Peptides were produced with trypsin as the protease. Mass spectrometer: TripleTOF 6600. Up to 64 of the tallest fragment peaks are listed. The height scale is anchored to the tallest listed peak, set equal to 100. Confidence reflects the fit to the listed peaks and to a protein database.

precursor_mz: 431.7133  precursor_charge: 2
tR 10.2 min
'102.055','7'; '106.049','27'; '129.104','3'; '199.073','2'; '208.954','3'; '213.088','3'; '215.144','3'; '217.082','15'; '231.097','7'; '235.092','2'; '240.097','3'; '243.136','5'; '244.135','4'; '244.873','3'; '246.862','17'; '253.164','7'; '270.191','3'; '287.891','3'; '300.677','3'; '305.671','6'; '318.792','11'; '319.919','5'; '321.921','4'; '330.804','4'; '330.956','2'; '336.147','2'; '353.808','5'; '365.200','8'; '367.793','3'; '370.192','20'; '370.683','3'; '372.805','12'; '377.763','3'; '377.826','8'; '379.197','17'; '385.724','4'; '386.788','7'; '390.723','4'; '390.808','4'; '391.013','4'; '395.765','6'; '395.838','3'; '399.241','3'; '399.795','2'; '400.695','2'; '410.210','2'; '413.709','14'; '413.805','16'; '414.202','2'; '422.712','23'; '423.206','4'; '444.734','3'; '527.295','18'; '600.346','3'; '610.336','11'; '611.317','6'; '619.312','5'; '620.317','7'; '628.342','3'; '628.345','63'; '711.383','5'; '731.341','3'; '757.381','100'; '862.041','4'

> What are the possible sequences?
LREQTES
Reliability: high

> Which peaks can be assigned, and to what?
757.381 is b(6); 106.049 is y(1); 422.712 is precursor-18^2; 370.192 is b(6)-18^2; 527.295 is b(4); 379.197 is b(6)^2; 217.082 is y(2)-18; 610.336 is b(5)-18; 102.055 is immonium E; 231.097 is internal TE; 253.164 is b(2)-17; 305.671 is b(5)-18^2; 611.317 is b(5)-17; 423.206 is precursor-17^2; 370.683 is b(6)-17^2; 600.346 is a(5); 731.341 is y(6)-18; 213.088 is internal TE-18; 628.342 is b(5); 270.191 is b(2); 399.241 is b(3); 235.092 is y(2)

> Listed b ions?
b2, b3, b4, b5 and b6.